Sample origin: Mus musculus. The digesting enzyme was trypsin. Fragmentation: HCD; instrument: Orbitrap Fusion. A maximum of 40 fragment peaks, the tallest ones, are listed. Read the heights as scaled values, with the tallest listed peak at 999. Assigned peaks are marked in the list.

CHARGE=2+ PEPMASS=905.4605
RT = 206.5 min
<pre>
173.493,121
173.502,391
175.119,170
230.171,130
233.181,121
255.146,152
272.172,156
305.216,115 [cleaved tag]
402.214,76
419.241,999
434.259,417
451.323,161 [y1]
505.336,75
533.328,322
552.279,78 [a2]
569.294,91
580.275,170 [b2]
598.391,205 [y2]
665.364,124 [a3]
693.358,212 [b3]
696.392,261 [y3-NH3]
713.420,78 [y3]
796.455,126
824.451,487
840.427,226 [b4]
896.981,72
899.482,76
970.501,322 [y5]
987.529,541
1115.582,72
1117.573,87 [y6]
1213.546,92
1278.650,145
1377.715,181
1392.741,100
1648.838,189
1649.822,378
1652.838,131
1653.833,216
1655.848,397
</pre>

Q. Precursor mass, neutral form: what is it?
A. The value is 1808.906 Da, the product of (m/z − 1.00728) and 2.

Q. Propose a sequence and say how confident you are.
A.
#1 (tmtpro)-DC(cam)IFPC(cam)DFK(tmtpro) (almost certain, 99%)
Likely co-fragmented peptide: (tmtpro)-EVYQPGSVLDFPR (2+), giving y1 175.119, y2 272.172, y3 419.241, b2 533.328, b4 824.451, y9 987.529, y10 1115.582, y11 1278.650, y12 1377.715, b10 1392.741